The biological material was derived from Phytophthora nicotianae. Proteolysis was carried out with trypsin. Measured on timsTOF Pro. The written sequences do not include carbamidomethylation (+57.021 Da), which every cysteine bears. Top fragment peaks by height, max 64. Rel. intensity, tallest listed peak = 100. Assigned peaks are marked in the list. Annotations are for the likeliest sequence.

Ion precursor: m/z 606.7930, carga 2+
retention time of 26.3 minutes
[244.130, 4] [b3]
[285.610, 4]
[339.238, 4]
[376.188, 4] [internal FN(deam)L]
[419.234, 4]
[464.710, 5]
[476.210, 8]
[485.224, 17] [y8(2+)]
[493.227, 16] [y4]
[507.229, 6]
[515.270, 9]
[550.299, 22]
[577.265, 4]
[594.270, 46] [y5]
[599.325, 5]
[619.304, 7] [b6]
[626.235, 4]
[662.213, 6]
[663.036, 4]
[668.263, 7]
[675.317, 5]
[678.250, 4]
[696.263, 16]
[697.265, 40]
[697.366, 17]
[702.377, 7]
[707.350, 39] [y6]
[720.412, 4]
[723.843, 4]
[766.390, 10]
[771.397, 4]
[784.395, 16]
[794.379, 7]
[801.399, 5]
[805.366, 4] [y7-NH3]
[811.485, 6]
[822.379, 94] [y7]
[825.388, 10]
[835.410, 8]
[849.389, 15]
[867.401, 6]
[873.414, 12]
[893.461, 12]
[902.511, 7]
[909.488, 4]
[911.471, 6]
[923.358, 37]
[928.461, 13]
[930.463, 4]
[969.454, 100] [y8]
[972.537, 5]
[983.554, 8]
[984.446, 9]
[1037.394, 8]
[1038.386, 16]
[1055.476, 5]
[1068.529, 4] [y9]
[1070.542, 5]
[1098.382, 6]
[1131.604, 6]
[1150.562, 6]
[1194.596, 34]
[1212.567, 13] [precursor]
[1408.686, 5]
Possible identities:
- SGVFN(deam)LTCGTR [99%]
PTMs: deamidation on N5; Molecular formula: C50H81N15O18S; Monoisotopic mass: 1211.5605 Da; Mass error: +9.0 ppm; Observed mass: 1211.571 Da